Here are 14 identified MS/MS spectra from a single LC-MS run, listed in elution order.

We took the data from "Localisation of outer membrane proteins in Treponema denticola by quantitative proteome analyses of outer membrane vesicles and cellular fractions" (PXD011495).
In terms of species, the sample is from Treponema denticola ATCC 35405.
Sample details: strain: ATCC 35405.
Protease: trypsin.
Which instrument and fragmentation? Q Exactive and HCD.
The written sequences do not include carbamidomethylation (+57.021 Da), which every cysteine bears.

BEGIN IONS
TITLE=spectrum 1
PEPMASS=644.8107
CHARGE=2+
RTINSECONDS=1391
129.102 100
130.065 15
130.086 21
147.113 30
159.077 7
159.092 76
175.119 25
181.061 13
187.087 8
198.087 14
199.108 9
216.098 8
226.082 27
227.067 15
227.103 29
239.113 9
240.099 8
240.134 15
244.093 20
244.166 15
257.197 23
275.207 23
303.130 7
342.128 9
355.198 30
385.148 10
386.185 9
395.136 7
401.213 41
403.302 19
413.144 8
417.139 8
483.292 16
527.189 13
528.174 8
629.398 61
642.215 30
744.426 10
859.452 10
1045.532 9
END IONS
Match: QDWDDPEKKK - 0.99
Chemical formula: C56H85N15O20 | Bond coverage: 7 of 9 | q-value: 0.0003
Labelled peaks:
147.113	y1
275.207	y2
403.302	y3
629.398	y5
744.426	y6
859.452	y7
1045.532	y8
244.093	b2
129.102	y1-H2O
130.086	y1-NH3
257.197	y2-H2O
226.082	b2-H2O
227.067	b2-NH3
413.144	b3-NH3
527.189	b4-H2O
528.174	b4-NH3
642.215	b5-H2O
216.098	a2
199.108	int. PE-CO
227.103	int. PE
342.128	int. DPE
355.198	int. PEK
417.139	int. DWD
483.292	int. PEKK
159.092	W immonium

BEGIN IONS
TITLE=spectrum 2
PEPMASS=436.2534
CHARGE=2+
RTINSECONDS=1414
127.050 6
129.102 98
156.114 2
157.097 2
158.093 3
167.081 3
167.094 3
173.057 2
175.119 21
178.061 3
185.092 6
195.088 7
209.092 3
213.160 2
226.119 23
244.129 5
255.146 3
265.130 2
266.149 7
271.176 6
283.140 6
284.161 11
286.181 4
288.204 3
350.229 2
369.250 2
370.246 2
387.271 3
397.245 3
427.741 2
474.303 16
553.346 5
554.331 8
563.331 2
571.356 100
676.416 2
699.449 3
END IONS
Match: GDKPSVIR - 0.99
Chemical formula: C37H66N12O12 | Bond coverage: 6 of 7 | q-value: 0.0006
Labelled peaks:
175.119	y1
288.204	y2
387.271	y3
474.303	y4
571.356	y5
286.181	y5^2
699.449	y6
350.229	y6^2
173.057	b2
158.093	y1-NH3
271.176	y2-NH3
370.246	y3-NH3
553.346	y5-H2O
554.331	y5-NH3
283.140	b3-H2O
427.741	precursor-NH3^2
157.097	int. PS-CO
167.081	int. PS-H2O
185.092	int. PS
213.160	int. VI
244.129	int. DK
266.149	int. PSV-H2O
284.161	int. PSV
397.245	int. PSVI

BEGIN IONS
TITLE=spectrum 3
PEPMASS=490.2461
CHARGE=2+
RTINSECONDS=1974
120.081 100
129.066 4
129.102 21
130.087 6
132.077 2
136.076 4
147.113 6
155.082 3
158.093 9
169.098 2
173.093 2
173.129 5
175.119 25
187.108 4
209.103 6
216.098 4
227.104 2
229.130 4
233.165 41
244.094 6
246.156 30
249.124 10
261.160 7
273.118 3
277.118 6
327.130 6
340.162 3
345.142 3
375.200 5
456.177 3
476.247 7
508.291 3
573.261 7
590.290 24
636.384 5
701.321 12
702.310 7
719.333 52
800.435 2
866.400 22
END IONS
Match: LFENTEAR - 0.99
Chemical formula: C42H66N12O15 | Bond coverage: 7 of 7 | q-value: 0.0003
Labelled peaks:
175.119	y1
246.156	y2
375.200	y3
476.247	y4
590.290	y5
719.333	y6
866.400	y7
261.160	b2
158.093	y1-NH3
229.130	y2-NH3
573.261	y5-NH3
701.321	y6-H2O
702.310	y6-NH3
233.165	a2
216.098	int. NT
244.094	int. EN
249.124	int. FE-CO
277.118	int. FE
327.130	int. ENT-H2O
345.142	int. ENT
120.081	F immonium

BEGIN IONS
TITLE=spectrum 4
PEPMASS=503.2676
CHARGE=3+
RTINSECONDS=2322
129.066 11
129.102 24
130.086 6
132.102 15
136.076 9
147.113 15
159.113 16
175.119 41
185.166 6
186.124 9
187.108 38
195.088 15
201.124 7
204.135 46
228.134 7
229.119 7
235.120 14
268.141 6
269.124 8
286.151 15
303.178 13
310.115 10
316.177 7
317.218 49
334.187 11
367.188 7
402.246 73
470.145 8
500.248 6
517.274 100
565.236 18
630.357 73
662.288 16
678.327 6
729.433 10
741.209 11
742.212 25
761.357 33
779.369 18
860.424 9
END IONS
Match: VPHGTEGTVIDVQR - 0.99
Chemical formula: C64H106N20O22 | Bond coverage: 8 of 13 | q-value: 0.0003
Labelled peaks:
175.119	y1
303.178	y2
402.246	y3
517.274	y4
630.357	y5
729.433	y6
334.187	b3
678.327	b7
779.369	b8
286.151	y2-NH3
500.248	y4-NH3
316.177	b3-H2O
761.357	b8-H2O
860.424	b9-H2O
195.088	int. HG
201.124	int. TV
228.134	int. VQ
229.119	int. ID
235.120	int. PH

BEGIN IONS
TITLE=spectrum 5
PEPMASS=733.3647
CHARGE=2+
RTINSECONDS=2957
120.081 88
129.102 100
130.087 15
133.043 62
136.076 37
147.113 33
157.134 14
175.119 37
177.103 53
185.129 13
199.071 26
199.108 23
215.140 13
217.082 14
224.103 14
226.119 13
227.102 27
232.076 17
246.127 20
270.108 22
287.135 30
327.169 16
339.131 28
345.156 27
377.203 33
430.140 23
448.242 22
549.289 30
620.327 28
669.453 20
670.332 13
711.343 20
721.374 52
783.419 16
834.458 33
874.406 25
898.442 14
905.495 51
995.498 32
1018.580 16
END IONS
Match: ESACLAITATATEK - 0.99
Chemical formula: C60H104N16O24S | Bond coverage: 10 of 13 | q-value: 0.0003
Labelled peaks:
147.113	y1
377.203	y3
448.242	y4
549.289	y5
620.327	y6
721.374	y7
834.458	y8
905.495	y9
1018.580	y10
217.082	b2
129.102	y1-H2O
130.087	y1-NH3
199.071	b2-H2O
270.108	b3-H2O
430.140	b4-H2O
133.043	C(cam) immonium

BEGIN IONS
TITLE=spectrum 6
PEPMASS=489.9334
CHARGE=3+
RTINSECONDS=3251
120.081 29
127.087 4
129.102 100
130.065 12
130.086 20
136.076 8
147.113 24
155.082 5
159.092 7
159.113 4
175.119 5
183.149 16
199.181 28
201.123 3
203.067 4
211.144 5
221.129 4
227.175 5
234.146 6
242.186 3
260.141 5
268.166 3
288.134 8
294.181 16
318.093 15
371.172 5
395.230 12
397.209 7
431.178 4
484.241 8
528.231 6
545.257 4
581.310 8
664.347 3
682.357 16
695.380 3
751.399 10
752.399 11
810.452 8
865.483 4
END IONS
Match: KVSDDLKTWTFK - 0.99
Chemical formula: C68H106N16O20 | Bond coverage: 7 of 11 | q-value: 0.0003
Labelled peaks:
147.113	y1
294.181	y2
395.230	y3
581.310	y4
682.357	y5
810.452	y6
545.257	b5
129.102	y1-H2O
130.086	y1-NH3
664.347	y5-H2O
211.144	b2-NH3
528.231	b5-NH3
318.093	int. SDD
431.178	int. SDDL
120.081	F immonium
159.092	W immonium

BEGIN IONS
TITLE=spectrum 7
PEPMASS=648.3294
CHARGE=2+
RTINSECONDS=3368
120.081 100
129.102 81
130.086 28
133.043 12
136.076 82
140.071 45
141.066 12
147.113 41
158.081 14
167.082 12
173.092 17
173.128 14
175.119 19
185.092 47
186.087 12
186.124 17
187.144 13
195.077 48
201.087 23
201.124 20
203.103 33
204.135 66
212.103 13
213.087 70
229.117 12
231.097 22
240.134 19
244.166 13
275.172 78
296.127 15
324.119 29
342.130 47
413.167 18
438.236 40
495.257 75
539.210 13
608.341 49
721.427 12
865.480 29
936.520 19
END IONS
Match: ETEAGSILGYAGK - 0.99
Chemical formula: C56H90N14O21 | Bond coverage: 10 of 12 | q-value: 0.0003
Labelled peaks:
147.113	y1
204.135	y2
275.172	y3
438.236	y4
495.257	y5
608.341	y6
721.427	y7
865.480	y9
936.520	y10
231.097	b2
129.102	y1-H2O
130.086	y1-NH3
186.124	y2-H2O
213.087	b2-H2O
342.130	b3-H2O
413.167	b4-H2O
203.103	a2
173.092	int. EA-CO
173.128	int. SI-CO
201.087	int. EA
201.124	int. SI
136.076	Y immonium

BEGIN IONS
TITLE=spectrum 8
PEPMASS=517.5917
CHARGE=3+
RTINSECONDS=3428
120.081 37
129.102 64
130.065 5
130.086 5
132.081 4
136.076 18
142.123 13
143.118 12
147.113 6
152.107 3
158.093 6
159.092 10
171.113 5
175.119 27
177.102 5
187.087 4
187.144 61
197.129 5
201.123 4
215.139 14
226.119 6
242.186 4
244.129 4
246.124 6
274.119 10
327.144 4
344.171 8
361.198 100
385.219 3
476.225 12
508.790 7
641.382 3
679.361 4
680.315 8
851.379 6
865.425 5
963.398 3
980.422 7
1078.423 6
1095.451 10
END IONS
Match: ITIKDEGNGFDWR - 0.99
Chemical formula: C69H103N19O22 | Bond coverage: 8 of 12 | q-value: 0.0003
Labelled peaks:
175.119	y1
361.198	y2
476.225	y3
680.315	y5
851.379	y7
980.422	y8
1095.451	y9
215.139	b2
158.093	y1-NH3
344.171	y2-NH3
963.398	y8-NH3
1078.423	y9-NH3
197.129	b2-H2O
187.144	a2
242.186	int. IK
244.129	int. KD
120.081	F immonium
159.092	W immonium

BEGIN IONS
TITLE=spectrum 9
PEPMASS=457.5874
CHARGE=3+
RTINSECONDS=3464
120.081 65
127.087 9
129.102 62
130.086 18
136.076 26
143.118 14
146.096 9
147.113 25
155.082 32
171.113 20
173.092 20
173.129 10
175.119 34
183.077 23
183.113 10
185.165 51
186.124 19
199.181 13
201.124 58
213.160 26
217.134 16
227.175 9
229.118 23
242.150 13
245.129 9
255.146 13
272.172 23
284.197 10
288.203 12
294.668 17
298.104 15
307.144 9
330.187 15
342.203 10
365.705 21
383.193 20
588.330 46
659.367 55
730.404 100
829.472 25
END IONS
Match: EADILVAAMGKPR - 0.99
Chemical formula: C59H103N17O18S | Bond coverage: 6 of 12 | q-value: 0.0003
Labelled peaks:
175.119	y1
272.172	y2
588.330	y5
294.668	y5^2
659.367	y6
330.187	y6^2
730.404	y7
365.705	y7^2
829.472	y8
255.146	y2-NH3
183.077	b2-H2O
298.104	b3-H2O
173.092	a2
143.118	int. VA-CO
171.113	int. VA
185.165	int. LV-CO
186.124	int. GK
199.181	int. IL-CO
201.124	int. DI-CO
213.160	int. LV
227.175	int. IL
229.118	int. DI
242.150	int. VAA
284.197	int. LVA
342.203	int. DIL

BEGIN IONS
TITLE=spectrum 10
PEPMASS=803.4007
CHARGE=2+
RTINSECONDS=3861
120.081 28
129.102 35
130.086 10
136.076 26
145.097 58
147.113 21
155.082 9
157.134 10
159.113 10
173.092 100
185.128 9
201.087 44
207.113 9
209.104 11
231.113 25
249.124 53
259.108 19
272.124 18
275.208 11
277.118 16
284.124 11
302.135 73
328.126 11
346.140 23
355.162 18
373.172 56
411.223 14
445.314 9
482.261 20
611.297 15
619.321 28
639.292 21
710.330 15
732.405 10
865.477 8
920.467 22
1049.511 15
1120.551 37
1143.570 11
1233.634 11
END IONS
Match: TAEAIAEGMLHATYK - 0.99
Chemical formula: C70H112N18O23S | Bond coverage: 11 of 14 | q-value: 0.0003
Labelled peaks:
147.113	y1
411.223	y3
482.261	y4
619.321	y5
732.405	y6
920.467	y8
1049.511	y9
1120.551	y10
1233.634	y11
173.092	b2
302.135	b3
373.172	b4
129.102	y1-H2O
130.086	y1-NH3
155.082	b2-H2O
284.124	b3-H2O
355.162	b4-H2O
145.097	a2
157.134	int. AI-CO
185.128	int. AI
201.087	int. AE
209.104	int. HA
272.124	int. AEA
136.076	Y immonium

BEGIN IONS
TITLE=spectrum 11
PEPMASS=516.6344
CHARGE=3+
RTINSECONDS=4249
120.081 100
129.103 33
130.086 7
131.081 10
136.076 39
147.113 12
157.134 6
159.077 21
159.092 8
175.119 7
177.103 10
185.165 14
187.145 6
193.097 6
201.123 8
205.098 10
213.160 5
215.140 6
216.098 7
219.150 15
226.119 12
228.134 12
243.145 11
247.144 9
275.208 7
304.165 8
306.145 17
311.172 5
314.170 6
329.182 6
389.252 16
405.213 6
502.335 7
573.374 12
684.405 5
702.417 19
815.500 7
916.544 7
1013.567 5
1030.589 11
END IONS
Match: TGFVINTLEAINKK - 0.99
Chemical formula: C70H118N18O21 | Bond coverage: 12 of 13 | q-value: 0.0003
Labelled peaks:
147.113	y1
275.208	y2
389.252	y3
502.335	y4
573.374	y5
702.417	y6
815.500	y7
916.544	y8
1030.589	y9
159.077	b2
306.145	b3
405.213	b4
129.103	y1-H2O
130.086	y1-NH3
684.405	y6-H2O
1013.567	y9-NH3
131.081	a2
177.103	int. GF-CO
185.165	int. VI-CO
187.145	int. TL-CO
205.098	int. GF
213.160	int. VI
215.140	int. TL
216.098	int. NT
219.150	int. FV-CO
228.134	int. IN
243.145	int. NK
247.144	int. FV
304.165	int. GFV
311.172	int. INT-H2O
314.170	int. LEA
329.182	int. INT
120.081	F immonium

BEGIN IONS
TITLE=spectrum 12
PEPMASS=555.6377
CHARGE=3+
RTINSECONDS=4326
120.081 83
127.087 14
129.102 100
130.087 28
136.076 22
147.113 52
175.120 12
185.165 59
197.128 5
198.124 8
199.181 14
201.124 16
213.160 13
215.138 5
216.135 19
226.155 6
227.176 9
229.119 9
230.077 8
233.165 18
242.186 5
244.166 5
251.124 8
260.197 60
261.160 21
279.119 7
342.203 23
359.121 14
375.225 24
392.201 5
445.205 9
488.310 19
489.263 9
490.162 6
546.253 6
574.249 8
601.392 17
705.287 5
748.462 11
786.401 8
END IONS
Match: LVSKNDEMFLIDIK - 0.99
Chemical formula: C75H125N17O23S | Bond coverage: 8 of 13 | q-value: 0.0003
Labelled peaks:
147.113	y1
260.197	y2
375.225	y3
488.310	y4
601.392	y5
748.462	y6
213.160	b2
786.401	b7
129.102	y1-H2O
130.087	y1-NH3
242.186	y2-H2O
185.165	a2
198.124	int. SK-H2O
199.181	int. LI-CO
201.124	int. ID-CO
216.135	int. SK
227.176	int. LI
229.119	int. ID
230.077	int. ND
233.165	int. FL-CO
251.124	int. MF-CO
261.160	int. FL
279.119	int. MF
342.203	int. LID
359.121	int. NDE
392.201	int. MFL
445.205	int. SKND
490.162	int. NDEM
120.081	F immonium

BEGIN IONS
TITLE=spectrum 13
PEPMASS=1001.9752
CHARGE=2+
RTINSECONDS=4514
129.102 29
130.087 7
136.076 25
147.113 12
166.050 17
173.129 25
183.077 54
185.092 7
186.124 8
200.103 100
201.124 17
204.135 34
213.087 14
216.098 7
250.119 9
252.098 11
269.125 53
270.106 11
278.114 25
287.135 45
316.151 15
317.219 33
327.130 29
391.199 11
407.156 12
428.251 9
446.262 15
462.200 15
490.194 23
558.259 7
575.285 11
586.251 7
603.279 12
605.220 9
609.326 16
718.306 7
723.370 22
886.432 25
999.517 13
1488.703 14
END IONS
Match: AQSLDPDNYLYNYELGK - 0.99
Chemical formula: C90H131N21O31 | Bond coverage: 11 of 16 | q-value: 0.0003
Labelled peaks:
147.113	y1
204.135	y2
317.219	y3
446.262	y4
609.326	y5
723.370	y6
886.432	y7
999.517	y8
1488.703	y12
200.103	b2
287.135	b3
129.102	y1-H2O
130.087	y1-NH3
186.124	y2-H2O
428.251	y4-H2O
183.077	b2-NH3
269.125	b3-H2O
270.106	b3-NH3
173.129	int. SL-CO
185.092	int. DP-CO
201.124	int. SL
213.087	int. DP
216.098	int. QS
250.119	int. NY-CO
278.114	int. NY
316.151	int. SLD
327.130	int. PDN
391.199	int. NYL
407.156	int. NYE
490.194	int. PDNY
603.279	int. PDNYL
136.076	Y immonium

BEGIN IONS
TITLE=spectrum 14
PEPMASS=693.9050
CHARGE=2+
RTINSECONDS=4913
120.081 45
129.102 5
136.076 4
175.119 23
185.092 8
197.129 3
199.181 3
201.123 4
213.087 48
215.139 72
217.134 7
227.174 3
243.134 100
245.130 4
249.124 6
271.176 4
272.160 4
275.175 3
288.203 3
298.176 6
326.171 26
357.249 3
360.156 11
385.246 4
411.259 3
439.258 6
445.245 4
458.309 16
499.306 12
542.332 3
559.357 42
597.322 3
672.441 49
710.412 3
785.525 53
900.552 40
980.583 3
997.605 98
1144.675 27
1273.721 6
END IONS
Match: IEFPDILTGLLR - 0.99
Chemical formula: C65H107N15O18 | Bond coverage: 10 of 11 | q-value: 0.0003
Labelled peaks:
175.119	y1
288.203	y2
458.309	y4
559.357	y5
672.441	y6
785.525	y7
900.552	y8
997.605	y9
499.306	y9^2
1144.675	y10
1273.721	y11
243.134	b2
271.176	y2-NH3
542.332	y5-NH3
980.583	y9-NH3
215.139	a2
185.092	int. PD-CO
199.181	int. IL-CO
213.087	int. PD
217.134	int. FP-CO
227.174	int. IL
245.130	int. FP
272.160	int. LTG
326.171	int. PDI
360.156	int. FPD
385.246	int. ILTG
439.258	int. PDIL
597.322	int. PDILTG
120.081	F immonium